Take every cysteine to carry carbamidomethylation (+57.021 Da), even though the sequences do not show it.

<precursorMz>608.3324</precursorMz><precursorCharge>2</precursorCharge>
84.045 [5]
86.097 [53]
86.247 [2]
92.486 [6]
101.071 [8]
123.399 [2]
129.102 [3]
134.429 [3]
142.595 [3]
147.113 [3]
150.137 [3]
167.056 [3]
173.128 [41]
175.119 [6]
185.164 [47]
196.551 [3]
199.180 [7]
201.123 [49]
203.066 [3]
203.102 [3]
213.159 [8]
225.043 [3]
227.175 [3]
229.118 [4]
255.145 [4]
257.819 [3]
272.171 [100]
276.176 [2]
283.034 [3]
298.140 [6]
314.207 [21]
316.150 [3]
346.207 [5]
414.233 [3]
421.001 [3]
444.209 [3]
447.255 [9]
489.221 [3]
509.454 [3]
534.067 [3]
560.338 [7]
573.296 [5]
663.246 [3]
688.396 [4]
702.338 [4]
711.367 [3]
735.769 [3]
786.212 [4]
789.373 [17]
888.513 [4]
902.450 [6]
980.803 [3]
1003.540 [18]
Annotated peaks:
mz,ion
175.119,y1 +R
272.171,y2 +P
573.296,y5 +SVD
702.338,y6 +E
789.373,y7 +S
902.450,y8 +I
201.123,b2 +TV
314.207,b3 +L
255.145,y2-NH3
173.128,a2
185.164,int. VL-CO
199.180,int. LI-CO
213.159,int. VL
227.175,int. LI
298.140,int. ESV-H2O
316.150,int. ESV
84.045,imm. E-H2O
86.097,imm. L/I
Peptide: TVLISESVDPR [very strong]
Modifications: none
Calculated mass: 1214.6507 Da
Error: -0.3 ppm
Bond coverage: 7 of 10
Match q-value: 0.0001
Protein: D-3-phosphoglycerate dehydrogenase (PHGDH, A0A671YUI3)
Organism: Sparus aurata
Order not shown by the fragments: T1-V2, S7-D9

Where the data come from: The biological material was derived from Sparus aurata. The protease used was trypsin. MS/MS acquired on Q Exactive.